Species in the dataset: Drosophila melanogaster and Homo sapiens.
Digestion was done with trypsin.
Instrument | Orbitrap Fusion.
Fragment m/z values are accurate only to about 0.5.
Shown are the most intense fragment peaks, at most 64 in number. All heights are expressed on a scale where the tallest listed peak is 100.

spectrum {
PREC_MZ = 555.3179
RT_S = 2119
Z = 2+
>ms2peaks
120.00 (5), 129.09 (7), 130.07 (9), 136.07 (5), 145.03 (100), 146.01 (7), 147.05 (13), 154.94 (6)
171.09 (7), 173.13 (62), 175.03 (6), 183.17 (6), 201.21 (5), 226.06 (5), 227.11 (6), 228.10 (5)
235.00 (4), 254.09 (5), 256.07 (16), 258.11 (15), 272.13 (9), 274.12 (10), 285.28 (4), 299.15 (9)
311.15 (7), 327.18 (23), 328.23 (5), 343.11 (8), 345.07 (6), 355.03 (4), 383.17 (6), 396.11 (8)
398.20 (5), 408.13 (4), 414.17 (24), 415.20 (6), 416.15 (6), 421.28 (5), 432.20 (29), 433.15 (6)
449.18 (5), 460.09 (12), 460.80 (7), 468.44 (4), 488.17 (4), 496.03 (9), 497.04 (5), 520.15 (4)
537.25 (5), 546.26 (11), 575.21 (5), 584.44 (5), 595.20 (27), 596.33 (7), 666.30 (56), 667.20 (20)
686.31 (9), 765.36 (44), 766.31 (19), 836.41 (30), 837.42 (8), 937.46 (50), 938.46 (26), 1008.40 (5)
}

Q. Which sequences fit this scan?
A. TATTGYVLKR, probability 0.99

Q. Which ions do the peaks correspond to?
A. {"Imm-Y": 136.07, "a(2)": 145.03, "b(2)": 173.13, "y(1)": 175.03, "b(3)-H2O": 256.07, "b(3)": 274.12, "y(3)-H2O": 398.20, "b(5)-H2O": 414.17, "b(5)-H2O M+1": 415.20, "b(5)": 432.20, "b(5) M+1": 433.15, "precursor-H2O++": 546.26, "b(6)": 595.20, "b(6) M+1": 596.33, "a(7)": 666.30, "y(7)": 836.41, "y(7) M+1": 837.42, "y(8)": 937.46, "y(8) M+1": 938.46}

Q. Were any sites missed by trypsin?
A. 1 skipped, after K9.

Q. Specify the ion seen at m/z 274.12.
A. At m/z 274.12 the ion is b(3), which denotes the first 3 residues (TAT), charge 1+.